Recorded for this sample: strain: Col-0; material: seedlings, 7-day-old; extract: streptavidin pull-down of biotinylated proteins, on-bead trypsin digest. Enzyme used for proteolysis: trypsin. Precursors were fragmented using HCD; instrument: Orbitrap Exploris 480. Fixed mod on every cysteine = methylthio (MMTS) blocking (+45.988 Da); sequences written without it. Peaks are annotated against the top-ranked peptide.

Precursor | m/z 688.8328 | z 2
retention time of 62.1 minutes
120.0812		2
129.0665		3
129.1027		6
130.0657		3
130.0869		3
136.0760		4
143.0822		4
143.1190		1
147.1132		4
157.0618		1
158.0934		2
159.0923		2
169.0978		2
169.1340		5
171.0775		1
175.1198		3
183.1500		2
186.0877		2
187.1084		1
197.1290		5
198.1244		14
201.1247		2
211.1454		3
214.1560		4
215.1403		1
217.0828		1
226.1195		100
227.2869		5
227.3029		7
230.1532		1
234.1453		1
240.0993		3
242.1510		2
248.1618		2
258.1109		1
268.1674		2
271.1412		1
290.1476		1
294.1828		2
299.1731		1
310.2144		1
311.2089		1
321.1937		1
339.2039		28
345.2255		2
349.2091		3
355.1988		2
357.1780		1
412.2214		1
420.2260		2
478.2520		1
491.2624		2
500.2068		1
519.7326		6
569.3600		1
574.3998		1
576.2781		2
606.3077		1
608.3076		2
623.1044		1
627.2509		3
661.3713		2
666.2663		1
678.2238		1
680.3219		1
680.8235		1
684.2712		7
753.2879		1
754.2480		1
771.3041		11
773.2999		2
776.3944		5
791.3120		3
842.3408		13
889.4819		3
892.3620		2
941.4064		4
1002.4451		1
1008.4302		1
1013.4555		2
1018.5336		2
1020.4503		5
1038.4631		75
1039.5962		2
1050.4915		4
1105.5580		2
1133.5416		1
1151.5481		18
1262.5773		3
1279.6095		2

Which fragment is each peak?
y(1) +K (147.11), y(2) +T (248.16), y(3) +T (349.21), y(4) +E (478.25), y(5) +C (627.25), y(6) +G (684.27), y(7) +S (771.30), y(8) +A (842.34), y(9) +V (941.41), y(10) +P (1038.46), y(10)(2+) (519.73), y(11) +L (1151.55), y(11)(2+) (576.28), y(12) +Q (1279.61), b(2) +PQ (226.12), b(3) +L (339.20), y(1)-H2O (129.10), y(1)-NH3 (130.09), y(2)-H2O (230.15), y(6)-H2O (666.27), y(7)-H2O (753.29), y(10)-H2O (1020.45), y(11)-H2O (1133.54), y(12)-NH3 (1262.58), b(3)-H2O (321.19), a(2) (198.12), a(3) (311.21), prec-NH3(2+) (680.32), internal PV-CO (169.13), internal LP-CO (183.15), internal PV (197.13), internal LP (211.15), internal QL-CO (214.16), internal QL (242.15), internal PVA (268.17), internal LPV (310.21), internal PVAS (355.20), internal PVASG (412.22), prec-NH3(2+) M+1 (680.82)

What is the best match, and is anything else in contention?
1) PQLPVASGCETTK [99%]